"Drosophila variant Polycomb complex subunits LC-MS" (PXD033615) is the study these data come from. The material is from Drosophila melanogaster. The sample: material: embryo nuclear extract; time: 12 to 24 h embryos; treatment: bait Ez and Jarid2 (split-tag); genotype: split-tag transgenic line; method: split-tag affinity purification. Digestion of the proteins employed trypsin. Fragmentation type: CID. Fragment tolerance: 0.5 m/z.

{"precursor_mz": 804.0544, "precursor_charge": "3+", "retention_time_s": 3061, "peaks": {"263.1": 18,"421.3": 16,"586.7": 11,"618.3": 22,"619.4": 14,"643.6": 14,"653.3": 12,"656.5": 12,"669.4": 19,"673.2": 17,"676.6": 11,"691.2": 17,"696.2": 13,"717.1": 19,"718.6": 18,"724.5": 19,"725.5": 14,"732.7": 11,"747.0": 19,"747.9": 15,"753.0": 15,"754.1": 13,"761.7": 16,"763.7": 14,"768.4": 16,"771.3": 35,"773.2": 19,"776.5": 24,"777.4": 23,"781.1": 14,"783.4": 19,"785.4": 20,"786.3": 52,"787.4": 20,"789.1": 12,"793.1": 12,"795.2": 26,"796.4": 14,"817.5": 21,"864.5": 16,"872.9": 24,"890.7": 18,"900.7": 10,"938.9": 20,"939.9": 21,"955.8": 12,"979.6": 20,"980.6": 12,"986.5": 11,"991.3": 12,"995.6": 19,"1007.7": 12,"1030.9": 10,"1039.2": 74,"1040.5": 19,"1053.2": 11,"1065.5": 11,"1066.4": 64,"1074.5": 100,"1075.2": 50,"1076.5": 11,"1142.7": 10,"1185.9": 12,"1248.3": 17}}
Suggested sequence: VYASNNQLGGTQIM(ox)FNN(deam)GVTHK (prob. 0.75) or VYASNNQLGGTQIM(ox)FN(deam)NGVTHK (prob. 0.05)
The peaks do not settle the modification site.
Observed mass: 2409.141 Da
Ion assignments (best match): 263.1 (b2), 421.3 (b4), 653.3 (y11 2+), 732.7 (y13 2+), 771.3 (y21 3+), 817.5 (y15 2+), 938.9 (y17 2+), 986.5 (b10-H2O or y18-H2O 2+), 995.6 (y18 2+), 1039.2 (y19 2+), 1074.5 (y20 2+)